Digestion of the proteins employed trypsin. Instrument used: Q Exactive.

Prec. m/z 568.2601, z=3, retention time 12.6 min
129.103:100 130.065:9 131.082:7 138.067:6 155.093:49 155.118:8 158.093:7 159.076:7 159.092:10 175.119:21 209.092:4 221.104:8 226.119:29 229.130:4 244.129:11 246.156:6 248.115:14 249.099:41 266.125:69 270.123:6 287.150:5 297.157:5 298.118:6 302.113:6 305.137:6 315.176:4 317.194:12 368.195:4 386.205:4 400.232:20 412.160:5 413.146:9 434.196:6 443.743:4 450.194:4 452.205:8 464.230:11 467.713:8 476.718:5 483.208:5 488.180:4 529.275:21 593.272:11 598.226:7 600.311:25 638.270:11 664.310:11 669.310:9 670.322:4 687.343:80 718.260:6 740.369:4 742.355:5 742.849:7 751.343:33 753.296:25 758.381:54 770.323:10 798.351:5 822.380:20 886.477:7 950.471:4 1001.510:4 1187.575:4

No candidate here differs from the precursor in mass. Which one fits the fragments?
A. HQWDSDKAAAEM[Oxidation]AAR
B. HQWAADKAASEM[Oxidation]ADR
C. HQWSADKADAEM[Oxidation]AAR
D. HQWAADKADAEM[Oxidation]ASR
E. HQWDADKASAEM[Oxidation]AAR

Option E: HQWDADKASAEM[Oxidation]AAR. Matched b and y ion counts: 8 for A, 3 for B, 9 for C, 4 for D and 14 for E.

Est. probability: 99%
Peak labels:
158.093,y1-NH3
159.092,imm(W)
175.119,y1
229.130,y2-NH3
246.156,y2
248.115,b2-H2O
249.099,b2-NH3
266.125,b2
317.194,y3
386.205,internal ADKA
400.232,y4-CH4SO
434.196,b3-H2O
452.205,b3
464.230,y4
467.713,b8-H2O++
476.718,b8++
488.180,internal WDAD
529.275,y5-CH4SO
593.272,y5
600.311,y6-CH4SO
638.270,b5
664.310,y6
687.343,y7-CH4SO
751.343,y7
753.296,b6
758.381,y8-CH4SO
822.380,y8
886.477,y9-CH4SO
950.471,y9
1187.575,y12-CH4SO